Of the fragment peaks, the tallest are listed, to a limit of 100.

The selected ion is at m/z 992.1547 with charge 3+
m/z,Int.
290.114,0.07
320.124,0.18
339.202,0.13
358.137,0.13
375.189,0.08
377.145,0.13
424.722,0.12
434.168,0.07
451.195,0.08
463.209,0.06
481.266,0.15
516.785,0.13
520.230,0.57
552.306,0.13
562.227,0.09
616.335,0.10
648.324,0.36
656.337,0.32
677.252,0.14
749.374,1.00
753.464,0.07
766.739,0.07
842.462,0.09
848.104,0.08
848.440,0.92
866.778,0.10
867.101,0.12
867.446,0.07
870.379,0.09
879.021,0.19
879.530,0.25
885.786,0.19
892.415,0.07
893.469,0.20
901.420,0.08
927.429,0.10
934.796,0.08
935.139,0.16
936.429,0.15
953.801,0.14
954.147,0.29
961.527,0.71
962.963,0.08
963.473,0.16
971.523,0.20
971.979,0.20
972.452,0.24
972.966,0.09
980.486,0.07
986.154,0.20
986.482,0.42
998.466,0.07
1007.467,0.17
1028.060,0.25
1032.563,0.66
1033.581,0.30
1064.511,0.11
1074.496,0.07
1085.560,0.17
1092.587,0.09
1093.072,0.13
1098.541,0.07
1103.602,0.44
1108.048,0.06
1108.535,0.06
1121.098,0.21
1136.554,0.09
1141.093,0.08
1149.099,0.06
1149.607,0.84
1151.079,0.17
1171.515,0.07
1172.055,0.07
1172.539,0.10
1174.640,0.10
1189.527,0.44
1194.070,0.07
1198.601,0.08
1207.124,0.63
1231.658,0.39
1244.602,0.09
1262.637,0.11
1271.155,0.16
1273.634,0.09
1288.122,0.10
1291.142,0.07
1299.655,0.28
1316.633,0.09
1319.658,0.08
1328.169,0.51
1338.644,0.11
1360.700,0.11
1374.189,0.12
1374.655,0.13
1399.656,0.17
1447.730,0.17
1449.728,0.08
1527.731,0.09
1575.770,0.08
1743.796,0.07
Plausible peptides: {"DGFGGQDGGELRPLQSEGAAALVTKGC[Carbamidomethyl]QR": "near certain, 99%"}
Modifications: carbamidomethylation on C27
Chemical formula: C123H200N40O44S
Explained intensity: 70%
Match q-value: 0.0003
Source protein: Prolyl hydroxylase EGLN2 (EGLN2, Q96KS0)
Location: 78-106
Species: Homo sapiens
Explained peaks:
463.21  y3
520.23  y4
648.32  y5
749.37  y6
375.19  y6^2
848.44  y7
424.72  y7^2
961.53  y8
481.27  y8^2
1032.56  y9
516.79  y9^2
1103.60  y10
552.31  y10^2
1174.64  y11
1231.66  y12
616.34  y12^2
1360.70  y13
1447.73  y14
893.47  y17^2
971.52  y18^2
1028.06  y19^2
1092.59  y20^2
1121.10  y21^2
1149.61  y22^2
1207.12  y23^2
1271.16  y24^2
1299.66  y25^2
1328.17  y26^2
885.79  y26^3
320.12  b3
377.15  b4
434.17  b5
562.23  b6
677.25  b7
1189.53  b12
1399.66  b14
1527.73  b15
1743.80  b17
936.43  b19^2
1007.47  b21^2
1141.09  y22-17^2
1198.60  y23-17^2
1262.64  y24-17^2
1291.14  y25-17^2
1319.66  y26-17^2
1171.52  b12-18
927.43  b19-18^2
998.47  b21-18^2
986.15  parent-18^3
986.48  parent-17^3
339.20  int. PLQ
358.14  int. GGQD

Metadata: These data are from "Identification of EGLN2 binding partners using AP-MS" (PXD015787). The sample comes from Homo sapiens. Conditions of this sample: material: cell lysate GST pull-down; extract: GST affinity purification, tryptic peptides. The sample was digested using trypsin. Instrument: Q Exactive (fragmentation by HCD).